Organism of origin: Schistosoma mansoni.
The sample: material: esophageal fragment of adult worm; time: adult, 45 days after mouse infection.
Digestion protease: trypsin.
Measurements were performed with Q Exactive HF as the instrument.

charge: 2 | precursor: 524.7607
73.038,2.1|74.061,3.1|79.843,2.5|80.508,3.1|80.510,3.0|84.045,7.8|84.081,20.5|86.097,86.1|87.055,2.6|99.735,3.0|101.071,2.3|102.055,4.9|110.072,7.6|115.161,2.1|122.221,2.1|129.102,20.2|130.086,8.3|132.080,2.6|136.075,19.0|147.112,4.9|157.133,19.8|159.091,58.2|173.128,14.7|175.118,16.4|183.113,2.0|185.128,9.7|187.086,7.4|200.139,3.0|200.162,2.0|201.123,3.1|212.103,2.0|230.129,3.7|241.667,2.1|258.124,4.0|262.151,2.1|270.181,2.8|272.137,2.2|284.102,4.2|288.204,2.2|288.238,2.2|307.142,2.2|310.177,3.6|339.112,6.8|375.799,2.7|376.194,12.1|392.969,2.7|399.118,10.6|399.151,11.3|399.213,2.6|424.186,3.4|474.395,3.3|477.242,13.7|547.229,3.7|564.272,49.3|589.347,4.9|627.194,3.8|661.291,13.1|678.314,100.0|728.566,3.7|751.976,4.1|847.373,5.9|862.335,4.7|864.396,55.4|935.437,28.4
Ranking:
1. IAWNSTSNR (prob. 99%)
Mods: none; Formula: C44H69N15O15; Mass error: -2.8 ppm; Explained intensity: 67%; Measured neutral mass: 1047.507 Da; Residues the ladder does not order: S7-N8
Fragment assignments:
74.06	imm T
86.10	imm L/I
87.06	imm N
157.13	a2+
159.09	imm W
175.12	y1+
185.13	b2+
230.13	internal-AW-CO
258.12	internal-AW
272.14	y2-NH3+
376.19	y3+
424.19	y7-NH3++
477.24	y4+
564.27	y5+
661.29	y6-NH3+
678.31	y6+
847.37	y7-NH3+
864.40	y7+
935.44	y8+